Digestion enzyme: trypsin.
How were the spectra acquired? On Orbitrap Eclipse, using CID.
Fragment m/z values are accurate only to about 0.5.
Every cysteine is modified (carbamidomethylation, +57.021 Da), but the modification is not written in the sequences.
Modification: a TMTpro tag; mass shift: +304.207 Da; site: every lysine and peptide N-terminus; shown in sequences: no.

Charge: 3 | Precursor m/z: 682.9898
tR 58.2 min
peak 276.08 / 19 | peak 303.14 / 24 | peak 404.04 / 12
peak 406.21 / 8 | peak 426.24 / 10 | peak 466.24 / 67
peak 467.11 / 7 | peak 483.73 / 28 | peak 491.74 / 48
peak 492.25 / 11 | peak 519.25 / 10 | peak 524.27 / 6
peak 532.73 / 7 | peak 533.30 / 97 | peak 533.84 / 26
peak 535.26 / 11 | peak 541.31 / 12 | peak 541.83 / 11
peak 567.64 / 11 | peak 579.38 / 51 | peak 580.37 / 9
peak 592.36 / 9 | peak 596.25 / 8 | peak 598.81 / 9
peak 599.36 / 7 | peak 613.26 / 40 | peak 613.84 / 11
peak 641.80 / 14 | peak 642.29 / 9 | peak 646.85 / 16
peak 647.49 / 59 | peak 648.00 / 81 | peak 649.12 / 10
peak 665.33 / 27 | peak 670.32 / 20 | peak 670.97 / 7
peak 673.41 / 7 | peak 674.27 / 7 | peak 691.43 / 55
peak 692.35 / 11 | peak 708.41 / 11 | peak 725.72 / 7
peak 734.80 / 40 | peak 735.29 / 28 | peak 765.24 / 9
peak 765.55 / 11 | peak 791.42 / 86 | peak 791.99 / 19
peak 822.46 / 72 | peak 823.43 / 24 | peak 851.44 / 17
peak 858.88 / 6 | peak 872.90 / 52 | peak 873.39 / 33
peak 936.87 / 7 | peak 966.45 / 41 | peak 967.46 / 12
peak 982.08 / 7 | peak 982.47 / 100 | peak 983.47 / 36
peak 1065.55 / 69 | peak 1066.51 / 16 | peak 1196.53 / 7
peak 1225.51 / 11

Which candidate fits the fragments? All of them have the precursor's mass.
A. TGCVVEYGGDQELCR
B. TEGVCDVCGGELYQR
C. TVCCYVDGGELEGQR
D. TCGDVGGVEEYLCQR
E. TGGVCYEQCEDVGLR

The answer is B, TEGVCDVCGGELYQR. Compare the matched b and y ions: 2 for A, 19 for B, 4 for C, 2 for D and 1 for E.

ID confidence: confident
Fragment assignments: y2 = 303.14 | b1 = 406.21 | b5^2 = 426.24 | y3 = 466.24 | y3 13C = 467.11 | y8^2 = 491.74 | b7-H2O^2 = 524.27 | b7^2 = 533.30 | b2 = 535.26 | y9^2 = 541.31 | y4 = 579.38 | y4 13C = 580.37 | b3 = 592.36 | y10^2 = 598.81 | b8^2 = 613.26 | b9^2 = 641.80 | b4-H2O = 673.41 | b4 = 691.43 | b4 13C = 692.35 | y5 = 708.41 | b11-H2O^2 = 725.72 | b11^2 = 734.80 | y6 = 765.55 | b12^2 = 791.42 | y7 = 822.46 | y7 13C = 823.43 | b5 = 851.44 | b13^2 = 872.90 | b14^2 = 936.87 | b6 = 966.45 | b6 13C = 967.46 | y8 = 982.47 | y8 13C = 983.47 | b7 = 1065.55 | b7 13C = 1066.51 | y10 = 1196.53 | b8 = 1225.51